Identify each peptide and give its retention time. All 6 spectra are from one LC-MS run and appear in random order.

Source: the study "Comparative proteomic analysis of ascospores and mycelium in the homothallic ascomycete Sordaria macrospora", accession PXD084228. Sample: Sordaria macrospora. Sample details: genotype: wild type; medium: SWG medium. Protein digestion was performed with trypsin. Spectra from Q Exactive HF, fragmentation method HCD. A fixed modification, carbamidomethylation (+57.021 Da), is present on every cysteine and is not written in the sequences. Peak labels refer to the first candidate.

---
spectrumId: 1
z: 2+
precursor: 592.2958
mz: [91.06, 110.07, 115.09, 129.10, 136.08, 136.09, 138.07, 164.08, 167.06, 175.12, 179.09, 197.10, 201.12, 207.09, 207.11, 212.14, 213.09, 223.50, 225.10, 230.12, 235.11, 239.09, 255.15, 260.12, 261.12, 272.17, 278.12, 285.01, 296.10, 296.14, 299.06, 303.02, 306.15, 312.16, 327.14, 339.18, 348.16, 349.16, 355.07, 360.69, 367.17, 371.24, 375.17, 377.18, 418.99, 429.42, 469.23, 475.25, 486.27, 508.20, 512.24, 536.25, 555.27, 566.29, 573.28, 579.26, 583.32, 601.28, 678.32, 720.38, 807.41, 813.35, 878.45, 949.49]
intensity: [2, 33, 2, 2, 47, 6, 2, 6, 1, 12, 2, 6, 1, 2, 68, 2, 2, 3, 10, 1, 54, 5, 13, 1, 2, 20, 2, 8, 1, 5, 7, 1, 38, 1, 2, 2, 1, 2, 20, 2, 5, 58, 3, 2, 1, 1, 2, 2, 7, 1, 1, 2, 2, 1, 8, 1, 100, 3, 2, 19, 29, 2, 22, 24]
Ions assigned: immonium H (110.07); immonium Y (136.08); y1 (175.12); internal-SH-CO (197.10); a2 (207.11); internal-PD (213.09); internal-SH (225.10); internal-AAS (230.12); b2 (235.11); y2-NH3 (255.15); y2 (272.17); internal-ASH-H2O (278.12); internal-ASH (296.14); b3 (306.15); internal-PDV (312.16); y6++ (360.69); internal-AASH (367.17); y3 (371.24); b4 (377.18); y9++ (475.25); y4 (486.27); y5-NH3 (566.29); a6 (573.28); y5 (583.32); b6 (601.28); y6 (720.38); y7 (807.41); b8 (813.35); y8 (878.45); y9 (949.49)
Rank 1: AYAASHPDVPR (secure)
Retention time: 15.5 min

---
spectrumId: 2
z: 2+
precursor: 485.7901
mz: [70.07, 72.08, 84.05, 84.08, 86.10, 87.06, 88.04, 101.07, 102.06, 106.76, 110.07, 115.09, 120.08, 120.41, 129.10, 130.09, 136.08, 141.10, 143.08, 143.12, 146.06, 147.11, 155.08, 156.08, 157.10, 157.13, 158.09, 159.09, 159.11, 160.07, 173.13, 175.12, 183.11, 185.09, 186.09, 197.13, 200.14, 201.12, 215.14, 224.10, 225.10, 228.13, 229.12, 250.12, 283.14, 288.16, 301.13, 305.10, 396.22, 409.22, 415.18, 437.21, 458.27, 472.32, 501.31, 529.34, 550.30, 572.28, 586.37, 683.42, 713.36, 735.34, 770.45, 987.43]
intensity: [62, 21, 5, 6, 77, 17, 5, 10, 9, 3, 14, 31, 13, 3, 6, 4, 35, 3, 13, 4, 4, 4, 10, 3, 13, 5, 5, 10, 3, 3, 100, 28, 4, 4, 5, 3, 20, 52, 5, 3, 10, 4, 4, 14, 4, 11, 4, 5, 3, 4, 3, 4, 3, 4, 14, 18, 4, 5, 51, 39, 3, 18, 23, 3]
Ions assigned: immonium P (70.07); immonium L/I (86.10); internal-PG (155.08); internal-SP-CO (157.10); y1-NH3 (158.09); a2 (173.13); y1 (175.12); b2-H2O (183.11); internal-SP (185.09); internal-GGA (186.09); b2 (201.12); internal-PGGA (283.14); b3 (288.16); internal-PGGAL (396.22); y4 (472.32); y5 (529.34); y6 (586.37); y7 (683.42); y8 (770.45)
Rank 1: SLSPGGALLR (secure)
Retention time: 28.8 min

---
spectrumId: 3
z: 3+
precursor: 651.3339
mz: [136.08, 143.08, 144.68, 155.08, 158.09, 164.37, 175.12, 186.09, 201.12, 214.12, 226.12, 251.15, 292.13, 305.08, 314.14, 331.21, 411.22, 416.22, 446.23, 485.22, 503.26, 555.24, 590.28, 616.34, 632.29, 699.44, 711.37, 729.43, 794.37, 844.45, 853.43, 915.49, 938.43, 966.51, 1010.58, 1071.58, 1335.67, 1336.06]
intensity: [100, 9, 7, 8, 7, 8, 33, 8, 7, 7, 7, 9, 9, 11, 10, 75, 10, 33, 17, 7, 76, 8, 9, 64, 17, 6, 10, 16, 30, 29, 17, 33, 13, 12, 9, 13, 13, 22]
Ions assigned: immonium Y (136.08); y1-NH3 (158.09); y1 (175.12); internal-YQ (292.13); b3-NH3 (314.14); y3 (331.21); y4 (446.23); y5 (503.26); b6 (590.28); y6 (616.34); y7 (729.43); y8 (844.45); y9 (915.49); b9 (938.43); y11 (1071.58)
Rank 1: SKDTSAYQGVADLLGDVGR (secure)
Retention time: 55.9 min

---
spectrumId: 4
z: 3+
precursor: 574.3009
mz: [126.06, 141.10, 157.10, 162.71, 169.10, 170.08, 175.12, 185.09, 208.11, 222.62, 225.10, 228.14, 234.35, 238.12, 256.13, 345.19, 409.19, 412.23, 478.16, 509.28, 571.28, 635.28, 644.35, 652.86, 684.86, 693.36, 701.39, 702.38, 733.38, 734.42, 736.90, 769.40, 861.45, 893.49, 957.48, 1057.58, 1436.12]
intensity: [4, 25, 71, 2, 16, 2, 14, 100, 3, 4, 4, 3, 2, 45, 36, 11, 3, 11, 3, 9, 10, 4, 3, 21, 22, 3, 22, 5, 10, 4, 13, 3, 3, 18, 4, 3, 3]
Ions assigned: internal-PA-CO (141.10); a2 (157.10); internal-PA (169.10); y1 (175.12); b2 (185.09); a3 (228.14); b3-H2O (238.12); b3 (256.13); y3-CH4SO (345.19); y3 (409.19); internal-PGTR (412.23); internal-PPGTR (509.28); y5-CH4SO (571.28); y5 (635.28); y12-CH4SO++ (652.86); y12++ (684.86); y13-CH4SO++ (701.39); y13++ (733.38); b9 (861.45); y8-CH4SO (893.49); y8 (957.48)
Rank 1: SPAPPGTRPPKPESM(+15.99)R (secure)
Retention time: 14.5 min

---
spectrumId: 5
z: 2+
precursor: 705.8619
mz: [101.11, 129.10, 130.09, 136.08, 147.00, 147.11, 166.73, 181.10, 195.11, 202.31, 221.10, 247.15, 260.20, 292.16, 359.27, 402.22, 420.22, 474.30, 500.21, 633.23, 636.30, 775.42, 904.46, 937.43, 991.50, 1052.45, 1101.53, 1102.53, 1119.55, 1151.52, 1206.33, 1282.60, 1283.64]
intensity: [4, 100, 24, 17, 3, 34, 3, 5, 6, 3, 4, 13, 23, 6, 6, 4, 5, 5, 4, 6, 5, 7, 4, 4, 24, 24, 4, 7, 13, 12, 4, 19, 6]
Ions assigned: a1 (101.11); y1-H2O (129.10); y1-NH3 (130.09); immonium Y (136.08); y1 (147.11); y2 (260.20); b2 (292.16); y3 (359.27); b3-H2O (402.22); b3 (420.22); b5 (636.30); y7 (775.42); y8 (904.46); b8 (937.43); y9 (991.50); b9 (1052.45); y10-H2O (1101.53); y10-NH3 (1102.53); y10 (1119.55); b10 (1151.52)
Rank 1: KYQSEATEDVIK (secure)
Retention time: 17.0 min

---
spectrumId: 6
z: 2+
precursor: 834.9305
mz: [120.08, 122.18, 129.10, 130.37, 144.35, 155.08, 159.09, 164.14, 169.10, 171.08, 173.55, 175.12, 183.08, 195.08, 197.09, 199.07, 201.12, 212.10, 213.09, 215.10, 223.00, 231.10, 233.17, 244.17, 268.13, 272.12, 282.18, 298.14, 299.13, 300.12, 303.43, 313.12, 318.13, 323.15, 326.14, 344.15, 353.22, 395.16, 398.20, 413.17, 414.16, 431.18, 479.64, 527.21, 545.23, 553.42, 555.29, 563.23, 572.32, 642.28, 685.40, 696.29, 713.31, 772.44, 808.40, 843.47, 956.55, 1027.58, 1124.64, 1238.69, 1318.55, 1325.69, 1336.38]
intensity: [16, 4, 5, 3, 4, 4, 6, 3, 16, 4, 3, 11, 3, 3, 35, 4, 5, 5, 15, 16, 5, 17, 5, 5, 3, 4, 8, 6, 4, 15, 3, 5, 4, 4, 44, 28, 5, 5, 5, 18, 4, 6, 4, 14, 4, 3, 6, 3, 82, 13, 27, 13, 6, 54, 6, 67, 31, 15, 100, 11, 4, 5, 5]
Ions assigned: internal-PA (169.10); y1 (175.12); b2-H2O (197.09); internal-SL (201.12); internal-NP (212.10); internal-TE-H2O (213.09); b2 (215.10); internal-TE (231.10); internal-PAL (282.18); internal-SNP (299.13); internal-TES-H2O (300.12); internal-TES (318.13); b3-H2O (326.14); b3 (344.15); internal-PALA (353.22); b4-H2O (413.17); b4 (431.18); b5-H2O (527.21); b5 (545.23); y5-NH3 (555.29); y5 (572.32); b6 (642.28); y6 (685.40); b7-NH3 (696.29); b7 (713.31); y7 (772.44); b8-H2O (808.40); y8 (843.47); y9 (956.55); y10 (1027.58); y11 (1124.64); y12 (1238.69)
Rank 1: (+42.01)-ATESNPALASLPSNVR (secure)
Retention time: 54.2 min